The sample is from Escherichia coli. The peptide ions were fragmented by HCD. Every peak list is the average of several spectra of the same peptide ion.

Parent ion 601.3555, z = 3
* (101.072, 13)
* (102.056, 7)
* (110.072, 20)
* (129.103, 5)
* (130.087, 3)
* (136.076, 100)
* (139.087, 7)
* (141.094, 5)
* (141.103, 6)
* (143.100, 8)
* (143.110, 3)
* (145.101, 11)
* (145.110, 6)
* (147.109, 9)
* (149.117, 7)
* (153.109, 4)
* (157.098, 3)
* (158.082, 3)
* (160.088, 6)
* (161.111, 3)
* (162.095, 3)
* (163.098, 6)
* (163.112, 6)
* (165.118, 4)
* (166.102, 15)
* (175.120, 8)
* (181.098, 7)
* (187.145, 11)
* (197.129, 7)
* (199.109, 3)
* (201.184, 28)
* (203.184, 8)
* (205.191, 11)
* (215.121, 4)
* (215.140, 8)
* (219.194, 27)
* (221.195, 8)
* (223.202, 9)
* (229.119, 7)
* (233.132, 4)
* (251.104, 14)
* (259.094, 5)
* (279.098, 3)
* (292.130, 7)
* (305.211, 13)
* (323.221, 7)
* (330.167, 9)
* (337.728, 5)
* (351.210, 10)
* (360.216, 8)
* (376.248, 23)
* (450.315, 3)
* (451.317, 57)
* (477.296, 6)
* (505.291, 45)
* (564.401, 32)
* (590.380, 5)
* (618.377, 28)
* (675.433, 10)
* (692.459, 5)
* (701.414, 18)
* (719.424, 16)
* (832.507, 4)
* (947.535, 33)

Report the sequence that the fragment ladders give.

Neutral precursor mass: 1801.045 Da, from m/z 601.3555 at charge 3+.

y series, reading in from the C-terminus, initial value water plus a proton (19.018):
y1 451.317: +432.299 = K(+304.21)
y2 564.401: +113.084 = L/I
y3 692.459: +128.058 = Q
Whole peptide (MH+) minus the last y ion: 1109.59 = an unresolved gap

b fragments, read from the N-terminus, starting with one proton (1.007):
b1 376.248: +375.241 = A with the terminal +304.21
b2 505.291: +129.043 = E
b3 618.377: +113.086 = L/I
b4 719.424: +101.047 = T
b5 832.507: +113.083 = L/I
b6 947.535: +115.028 = D

The complement of y 692.459 lies 163.07 from b 947.535: Y

Matched peptide: (itraq8)-AEITLDYQLK(itraq8). Calculated mass: 1801.045 Da. Telling L from I takes more than these masses.

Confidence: 99%
Assignments: 451.317 (y1); 564.401 (y2); 692.459 (y3); 376.248 (b1); 505.291 (b2); 618.377 (b3); 719.424 (b4); 832.507 (b5); 947.535 (b6); 675.433 (y3-17); 701.414 (b4-18); 477.296 (a2); 590.380 (a3); 187.145 (IT-28 internal); 197.129 (IT-18 internal); 215.140 (IT internal); 229.119 (LD internal); 251.104 (DY-28 internal); 279.098 (DY internal); 292.130 (YQ internal); 330.167 (TLD internal); 101.072 (Q immonium); 102.056 (E immonium); 136.076 (Y immonium); 305.211 (cleaved tag)